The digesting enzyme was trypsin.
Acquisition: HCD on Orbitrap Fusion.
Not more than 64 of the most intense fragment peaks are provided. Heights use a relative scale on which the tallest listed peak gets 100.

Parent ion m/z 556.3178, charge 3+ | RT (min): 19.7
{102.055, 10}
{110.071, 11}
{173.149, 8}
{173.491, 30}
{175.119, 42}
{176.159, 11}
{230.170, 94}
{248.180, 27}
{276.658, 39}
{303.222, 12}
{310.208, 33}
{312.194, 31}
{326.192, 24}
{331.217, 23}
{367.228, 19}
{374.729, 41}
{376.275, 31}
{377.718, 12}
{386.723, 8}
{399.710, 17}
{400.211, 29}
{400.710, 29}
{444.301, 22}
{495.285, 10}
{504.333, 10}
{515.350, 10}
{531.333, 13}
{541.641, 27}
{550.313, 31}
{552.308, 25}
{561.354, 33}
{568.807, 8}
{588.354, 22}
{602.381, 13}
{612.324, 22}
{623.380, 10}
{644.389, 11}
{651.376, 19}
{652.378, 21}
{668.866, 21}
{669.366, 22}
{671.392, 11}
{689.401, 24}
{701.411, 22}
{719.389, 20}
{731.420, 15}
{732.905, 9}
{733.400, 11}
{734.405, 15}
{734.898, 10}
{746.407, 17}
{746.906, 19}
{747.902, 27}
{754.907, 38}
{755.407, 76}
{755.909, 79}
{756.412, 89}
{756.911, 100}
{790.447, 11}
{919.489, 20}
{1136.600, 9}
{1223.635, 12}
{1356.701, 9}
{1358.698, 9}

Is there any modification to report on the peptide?
Yes. Mods: a TMT 6/10/11-plex tag on the N-terminus and a TMT 6/10/11-plex tag on K10.

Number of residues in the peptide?
11 residues long.

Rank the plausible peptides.
1) [TMT6plex]-TLSGTTEESK[TMT6plex]R (confidence 0.99)

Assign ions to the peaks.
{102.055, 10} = imm E
{110.071, 11} = ?
{173.149, 8} = ?
{173.491, 30} = ?
{175.119, 42} = y1
{176.159, 11} = ?
{230.170, 94} = tag ion
{248.180, 27} = ?
{276.658, 39} = ?
{303.222, 12} = a1
{310.208, 33} = y3++
{312.194, 31} = ?
{326.192, 24} = ?
{331.217, 23} = b1
{367.228, 19} = ?
{374.729, 41} = y4++
{376.275, 31} = ?
{377.718, 12} = ?
{386.723, 8} = ?
{399.710, 17} = ?
{400.211, 29} = ?
{400.710, 29} = ?
{444.301, 22} = b2
{495.285, 10} = ?
{504.333, 10} = ?
{515.350, 10} = y2-NH3
{531.333, 13} = b3
{541.641, 27} = ?
{550.313, 31} = p-H2O+++
{552.308, 25} = ?
{561.354, 33} = ?
{568.807, 8} = y8++
{588.354, 22} = b4
{602.381, 13} = y3-NH3
{612.324, 22} = y9++
{623.380, 10} = ?
{644.389, 11} = ?
{651.376, 19} = ?
{652.378, 21} = ?
{668.866, 21} = y10++
{669.366, 22} = y10++ isotope
{671.392, 11} = b5-H2O
{689.401, 24} = b5
{701.411, 22} = ?
{719.389, 20} = ?
{731.420, 15} = y4-NH3
{732.905, 9} = ?
{733.400, 11} = ?
{734.405, 15} = ?
{734.898, 10} = ?
{746.407, 17} = ?
{746.906, 19} = ?
{747.902, 27} = ?
{754.907, 38} = ?
{755.407, 76} = ?
{755.909, 79} = ?
{756.412, 89} = ?
{756.911, 100} = ?
{790.447, 11} = b6
{919.489, 20} = b7
{1136.600, 9} = y8
{1223.635, 12} = y9
{1356.701, 9} = ?
{1358.698, 9} = ?

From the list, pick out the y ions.
y1, y3, y4, y8, y9 and y10.

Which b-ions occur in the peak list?
b1, b2, b3, b4, b5, b6 and b7.

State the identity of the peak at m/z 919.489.
The peak at m/z 919.489 is the ion b7, which here means the first 7 residues (TLSGTTE), charge 1+.